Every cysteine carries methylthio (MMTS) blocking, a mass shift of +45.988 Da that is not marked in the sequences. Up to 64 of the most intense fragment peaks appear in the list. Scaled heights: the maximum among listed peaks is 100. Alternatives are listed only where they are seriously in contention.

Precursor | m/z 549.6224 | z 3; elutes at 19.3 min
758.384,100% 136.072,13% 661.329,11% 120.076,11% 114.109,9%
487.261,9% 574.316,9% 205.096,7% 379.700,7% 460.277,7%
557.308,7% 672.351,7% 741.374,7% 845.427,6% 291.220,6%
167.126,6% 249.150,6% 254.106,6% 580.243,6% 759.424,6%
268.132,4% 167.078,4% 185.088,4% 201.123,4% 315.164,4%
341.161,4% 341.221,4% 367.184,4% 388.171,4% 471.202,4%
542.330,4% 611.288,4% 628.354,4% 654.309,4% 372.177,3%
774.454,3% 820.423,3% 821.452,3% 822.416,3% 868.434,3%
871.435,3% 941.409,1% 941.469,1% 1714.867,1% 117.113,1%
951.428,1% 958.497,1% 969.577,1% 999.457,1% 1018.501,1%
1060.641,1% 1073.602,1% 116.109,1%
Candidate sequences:
1) FGVALSNLSPSSPSQR: secure
Chemical formula: C71H115N21O24 | Theoretical neutral mass: 1645.8424 Da | Error: +1.8 ppm | Intensity explained: 56% | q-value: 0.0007 | Protein: Glucose-methanol-choline oxidoreductase N-terminal domain-containing protein (COLO4_05282, A0A1R3KRD1) | Protein positions: 58-73 | Observed mass: 1645.845 Da
Annotation:
LS internal: 201.123
b_2: 205.096
LSN internal: 315.164
GVAL internal: 341.221
y_7^2: 379.700
y_4: 487.261
b_6-18: 557.308
y_5: 574.316
y_6: 661.329
y_13^2: 672.351
y_7-17: 741.374
y_7: 758.384
y_8: 845.427
b_9-18: 871.435
y_9-17: 941.469
y_9: 958.497
b_11: 1073.602

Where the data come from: Species: Corchorus olitorius. Protease used: trypsin. The mass spectrometer used for acquisition was TripleTOF 6600.